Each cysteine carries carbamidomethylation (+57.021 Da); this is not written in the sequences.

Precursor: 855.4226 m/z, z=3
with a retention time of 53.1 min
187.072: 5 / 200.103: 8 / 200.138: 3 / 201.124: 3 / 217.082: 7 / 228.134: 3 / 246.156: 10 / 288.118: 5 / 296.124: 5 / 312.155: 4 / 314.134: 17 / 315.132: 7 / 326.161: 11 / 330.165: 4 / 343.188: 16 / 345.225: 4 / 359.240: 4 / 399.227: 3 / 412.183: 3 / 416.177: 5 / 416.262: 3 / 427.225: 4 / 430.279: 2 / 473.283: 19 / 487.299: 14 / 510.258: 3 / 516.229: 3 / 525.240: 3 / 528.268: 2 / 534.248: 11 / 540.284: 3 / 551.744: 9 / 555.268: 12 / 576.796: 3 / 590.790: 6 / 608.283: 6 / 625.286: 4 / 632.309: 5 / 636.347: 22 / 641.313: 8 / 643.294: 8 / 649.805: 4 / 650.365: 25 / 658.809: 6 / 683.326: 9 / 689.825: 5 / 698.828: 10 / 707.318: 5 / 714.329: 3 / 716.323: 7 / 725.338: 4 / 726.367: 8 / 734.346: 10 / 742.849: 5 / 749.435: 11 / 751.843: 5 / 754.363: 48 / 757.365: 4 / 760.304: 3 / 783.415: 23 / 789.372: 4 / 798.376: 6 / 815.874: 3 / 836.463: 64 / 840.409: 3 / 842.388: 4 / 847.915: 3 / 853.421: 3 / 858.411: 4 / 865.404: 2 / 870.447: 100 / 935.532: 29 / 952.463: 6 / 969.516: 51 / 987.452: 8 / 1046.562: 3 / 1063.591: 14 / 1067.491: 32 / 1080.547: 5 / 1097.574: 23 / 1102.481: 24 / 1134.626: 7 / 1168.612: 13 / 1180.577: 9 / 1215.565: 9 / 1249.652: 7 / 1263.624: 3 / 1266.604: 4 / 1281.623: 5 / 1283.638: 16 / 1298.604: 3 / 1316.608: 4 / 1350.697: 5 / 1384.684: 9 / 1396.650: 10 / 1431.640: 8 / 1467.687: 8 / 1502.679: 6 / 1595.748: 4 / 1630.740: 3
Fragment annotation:
DA internal	187.072
AQ internal	200.103
QV-CO internal	200.138
TD internal	217.082
QV internal	228.134
y2	246.156
TDA internal	288.118
PTD-H2O internal	296.124
TDL-H2O internal	312.155
PTD internal	314.134
DAQ internal	315.132
b2-NH3	326.161
TDL internal	330.165
b2	343.188
y3	345.225
PDGAA internal	412.183
TDAQ internal	416.177
y4	416.262
y5	473.283
b10-H2O++	525.240
PTDLT internal	528.268
b10++	534.248
y10-H2O++	540.284
b4	555.268
b11++	590.790
b12-H2O++	632.309
y6	636.347
b12++	641.313
PTDLTD internal	643.294
b6	683.326
b13-H2O++	689.825
b13++	698.828
b14-H2O++	725.338
a7	726.367
b14++	734.346
b7	754.363
y7	783.415
b15-H2O++	789.372
b15++	798.376
b16++	847.915
y8-NH3	853.421
y8	870.447
b9	952.463
y9	969.516
b10	1067.491
y10-NH3	1080.547
y10	1097.574
y11	1168.612
b11	1180.577
y12-NH3	1266.604
b12	1281.623
y12	1283.638
y13	1384.684
b13	1396.650
b14	1467.687
b15	1595.748
Candidate sequences:
#1 WRPDGAAPTDLTDAQVSFYGAVAR (0.99)
PTMs: none
Chemical formula: C114H170N32O36
Mass error: +0.2 ppm
Matched intensity: 65%
Backbone bonds with an ion: 18 of 23
Protein match: Methyltransferase (FRAAL3003, Q0RLF7)
Species: Frankia alni
Order not fixed by the main ion series: W1-R2, P3-D4, G5-A6, P8-T9, A23-R24

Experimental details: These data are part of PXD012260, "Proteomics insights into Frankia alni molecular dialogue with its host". Source species: Frankia alni ACN14a. For digestion, trypsin was used. Data were collected on Q Exactive.